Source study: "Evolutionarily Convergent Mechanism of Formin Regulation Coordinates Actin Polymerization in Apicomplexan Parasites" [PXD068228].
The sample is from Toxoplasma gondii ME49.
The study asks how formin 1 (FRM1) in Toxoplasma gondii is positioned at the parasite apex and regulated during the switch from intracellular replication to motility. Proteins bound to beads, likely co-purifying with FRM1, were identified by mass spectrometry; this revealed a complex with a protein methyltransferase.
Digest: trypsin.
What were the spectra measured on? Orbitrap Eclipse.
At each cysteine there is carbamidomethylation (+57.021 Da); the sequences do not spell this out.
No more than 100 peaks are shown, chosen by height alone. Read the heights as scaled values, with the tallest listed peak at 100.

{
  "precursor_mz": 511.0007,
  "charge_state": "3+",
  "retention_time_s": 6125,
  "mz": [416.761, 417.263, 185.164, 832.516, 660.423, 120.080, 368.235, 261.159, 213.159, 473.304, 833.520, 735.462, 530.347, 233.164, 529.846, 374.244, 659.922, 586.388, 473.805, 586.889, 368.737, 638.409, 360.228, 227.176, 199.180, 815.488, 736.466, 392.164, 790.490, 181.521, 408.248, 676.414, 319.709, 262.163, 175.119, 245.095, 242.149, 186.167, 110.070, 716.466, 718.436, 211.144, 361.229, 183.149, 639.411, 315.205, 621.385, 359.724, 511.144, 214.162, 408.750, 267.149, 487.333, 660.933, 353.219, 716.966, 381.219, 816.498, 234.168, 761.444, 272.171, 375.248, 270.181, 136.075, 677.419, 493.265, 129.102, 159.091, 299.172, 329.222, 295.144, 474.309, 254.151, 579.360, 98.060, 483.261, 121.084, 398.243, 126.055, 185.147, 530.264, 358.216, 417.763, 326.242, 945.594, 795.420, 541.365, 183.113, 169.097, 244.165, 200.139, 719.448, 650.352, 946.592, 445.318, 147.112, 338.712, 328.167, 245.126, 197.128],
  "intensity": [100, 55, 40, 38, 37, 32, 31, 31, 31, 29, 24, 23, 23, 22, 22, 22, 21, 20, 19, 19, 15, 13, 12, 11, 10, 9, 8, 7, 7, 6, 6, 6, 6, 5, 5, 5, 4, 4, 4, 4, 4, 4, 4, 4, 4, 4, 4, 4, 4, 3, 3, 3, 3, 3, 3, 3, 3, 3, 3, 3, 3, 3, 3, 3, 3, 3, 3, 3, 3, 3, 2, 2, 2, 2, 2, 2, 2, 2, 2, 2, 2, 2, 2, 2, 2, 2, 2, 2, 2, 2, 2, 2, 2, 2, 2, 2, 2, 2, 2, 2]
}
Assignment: VLFLLLPPPLRPR (very high)
Formula: C76H127N19O14
Precursor mass error: -0.5 ppm
Explained intensity: 72%
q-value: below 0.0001
Protein match: non-specific serine/threonine protein kinase (TGME49_229630, S8F350)
Residues whose order the peaks leave open: P9-R11
Peaks accounted for: y1+ = 175.119, y2+ = 272.171, y5+ = 638.409, y5++ = 319.709, y6+ = 735.462, y6++ = 368.235, y7+ = 832.516, y7++ = 416.761, y8+ = 945.594, y9++ = 529.846, y11++ = 659.922, y12++ = 716.466, b2+ = 213.159, b3+ = 360.228, y5-NH3+ = 621.385, y6-NH3+ = 718.436, y6-NH3++ = 359.724, y7-NH3+ = 815.488, y7-NH3++ = 408.248, a2+ = 185.164, LP-CO internal = 183.149, LL-CO internal = 199.180, LP internal = 211.144, LL internal = 227.176, LF-CO internal = 233.164, LF internal = 261.159, LFL internal = 374.244, F immonium = 120.080, F immonium iso1 = 121.084, a2+ iso1 = 186.167, b2+ iso1 = 214.162, LF-CO internal iso1 = 234.168, LF internal iso1 = 262.163, b3+ iso1 = 361.229, y6++ iso1 = 368.737, LFL internal iso1 = 375.248, y7-NH3++ iso1 = 408.750, y7++ iso1 = 417.263, y7++ iso2 = 417.763, y9++ iso1 = 530.347, y5+ iso1 = 639.411, y12++ iso1 = 716.966, y6+ iso1 = 736.466, y7-NH3+ iso1 = 816.498, y7+ iso1 = 833.520, y8+ iso1 = 946.592